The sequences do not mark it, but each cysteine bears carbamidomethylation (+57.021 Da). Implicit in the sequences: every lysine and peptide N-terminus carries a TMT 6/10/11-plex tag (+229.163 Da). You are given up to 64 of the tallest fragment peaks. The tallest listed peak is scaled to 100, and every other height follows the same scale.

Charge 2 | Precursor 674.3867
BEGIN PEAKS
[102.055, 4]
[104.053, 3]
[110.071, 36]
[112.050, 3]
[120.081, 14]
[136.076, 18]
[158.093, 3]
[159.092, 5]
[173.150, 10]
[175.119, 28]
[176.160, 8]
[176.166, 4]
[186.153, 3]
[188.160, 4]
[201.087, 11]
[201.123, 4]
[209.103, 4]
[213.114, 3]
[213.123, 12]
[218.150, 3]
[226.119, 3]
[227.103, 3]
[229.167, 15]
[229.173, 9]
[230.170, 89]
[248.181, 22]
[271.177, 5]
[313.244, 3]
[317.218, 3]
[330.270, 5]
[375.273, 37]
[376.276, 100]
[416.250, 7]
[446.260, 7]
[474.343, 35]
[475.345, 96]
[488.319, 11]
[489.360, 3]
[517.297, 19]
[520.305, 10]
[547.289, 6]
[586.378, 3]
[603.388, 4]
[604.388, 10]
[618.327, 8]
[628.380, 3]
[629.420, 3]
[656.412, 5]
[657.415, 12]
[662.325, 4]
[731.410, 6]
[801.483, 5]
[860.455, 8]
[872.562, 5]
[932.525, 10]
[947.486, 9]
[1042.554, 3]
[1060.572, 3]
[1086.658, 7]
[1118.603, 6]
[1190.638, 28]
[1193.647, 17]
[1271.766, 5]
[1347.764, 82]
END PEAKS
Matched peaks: 175.119 [y1 +R], 488.319 [y4 +SIL], 801.483 [y7 +ALE], 932.525 [y8 +M], 416.250 [b1 +W], 547.289 [b2 +M], 618.327 [b3 +A], 731.410 [b4 +L], 860.455 [b5 +E], 947.486 [b6 +S], 1060.572 [b7 +I], 158.093 [y1-NH3], 271.177 [y2-NH3], 1042.554 [b7-H2O], 1347.764 [precursor], 102.055 [imm E], 104.053 [imm M], 159.092 [imm W], 230.170 [cleaved tag]
Call: WMALESILR, probability 0.90
Mods: only the fixed ones
Theoretical neutral mass: 1346.7583 Da
Mass error: +0.4 ppm
Organism: Homo sapiens
Observed mass: 1346.759 Da
Residues whose order the peaks leave open: none

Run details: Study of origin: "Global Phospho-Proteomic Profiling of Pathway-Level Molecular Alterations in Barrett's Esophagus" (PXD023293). The biological material was derived from Homo sapiens. Sample conditions: material: esophageal biopsy; multiplexed: Barrett's esophagus, paired adjacent normal and non-Barrett's control biopsies. The digestion used trypsin. Mass spectrometer used: Q Exactive HF-X. Where isotope peaks gave a fragment's charge, it was converted to its singly charged m/z.